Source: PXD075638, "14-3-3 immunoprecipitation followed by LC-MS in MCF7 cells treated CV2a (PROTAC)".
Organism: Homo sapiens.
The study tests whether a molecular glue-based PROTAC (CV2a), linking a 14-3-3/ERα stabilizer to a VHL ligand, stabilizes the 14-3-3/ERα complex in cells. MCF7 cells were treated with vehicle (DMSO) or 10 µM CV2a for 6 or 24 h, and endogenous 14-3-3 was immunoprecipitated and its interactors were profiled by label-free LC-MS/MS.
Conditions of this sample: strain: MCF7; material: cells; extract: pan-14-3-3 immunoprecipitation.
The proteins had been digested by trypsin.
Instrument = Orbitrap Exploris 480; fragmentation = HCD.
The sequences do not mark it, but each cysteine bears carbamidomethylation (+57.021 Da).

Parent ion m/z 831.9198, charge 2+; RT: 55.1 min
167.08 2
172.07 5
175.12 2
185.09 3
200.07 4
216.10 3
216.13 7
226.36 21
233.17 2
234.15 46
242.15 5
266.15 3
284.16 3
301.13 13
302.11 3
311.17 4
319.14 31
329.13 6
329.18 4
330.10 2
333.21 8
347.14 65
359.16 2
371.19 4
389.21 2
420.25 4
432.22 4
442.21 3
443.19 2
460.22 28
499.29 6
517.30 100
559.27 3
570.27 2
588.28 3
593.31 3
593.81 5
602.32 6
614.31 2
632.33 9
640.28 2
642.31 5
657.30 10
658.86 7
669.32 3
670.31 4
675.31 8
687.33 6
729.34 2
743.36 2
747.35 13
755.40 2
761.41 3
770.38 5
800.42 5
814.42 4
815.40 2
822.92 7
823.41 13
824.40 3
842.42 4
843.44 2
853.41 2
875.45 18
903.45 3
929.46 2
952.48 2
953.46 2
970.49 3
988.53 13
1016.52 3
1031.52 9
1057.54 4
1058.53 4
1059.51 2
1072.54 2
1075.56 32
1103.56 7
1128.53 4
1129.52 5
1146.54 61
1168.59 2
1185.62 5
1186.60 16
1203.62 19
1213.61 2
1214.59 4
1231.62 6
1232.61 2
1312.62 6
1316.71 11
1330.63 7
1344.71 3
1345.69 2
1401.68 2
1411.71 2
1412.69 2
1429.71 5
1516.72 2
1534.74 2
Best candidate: [+27.9949]-NGFIQSLKDDPSVSK, probability 80%
Observed mass: 1661.825 Da
Explained peaks: {"167.08": "internal PS-H2O", "172.07": "a(2)", "185.09": "internal PS", "200.07": "b(2)", "216.10": "internal QS", "216.13": "y(2)-H2O", "234.15": "y(2)", "242.15": "internal IQ", "266.15": "internal PSV-H2O", "284.16": "internal PSV", "311.17": "internal IQS-H2O", "319.14": "a(3)", "329.13": "b(3)-H2O", "329.18": "internal IQS", "333.21": "y(3)", "347.14": "b(3)", "359.16": "internal KDD", "371.19": "internal PSVS", "420.25": "y(4)", "432.22": "a(4)", "442.21": "b(4)-H2O", "443.19": "b(4)-NH3", "460.22": "b(4)", "499.29": "y(5)-H2O", "517.30": "y(5)", "570.27": "b(5)-H2O", "588.28": "b(5)", "593.31": "y(11)-H2O++", "593.81": "y(11)-NH3++", "602.32": "y(11)++", "614.31": "y(6)-H2O", "632.33": "y(6)", "657.30": "b(6)-H2O", "658.86": "y(12)++", "675.31": "b(6)", "729.34": "y(7)-H2O", "747.35": "y(7)", "770.38": "b(7)-H2O", "822.92": "precursor-H2O++", "823.41": "precursor-NH3++", "875.45": "y(8)", "988.53": "y(9)", "1031.52": "b(9)", "1075.56": "y(10)", "1128.53": "b(10)-H2O", "1129.52": "b(10)-NH3", "1146.54": "b(10)", "1185.62": "y(11)-H2O", "1186.60": "y(11)-NH3", "1203.62": "y(11)", "1312.62": "b(12)-H2O", "1316.71": "y(12)", "1330.63": "b(12)", "1429.71": "b(13)", "1516.72": "b(14)"}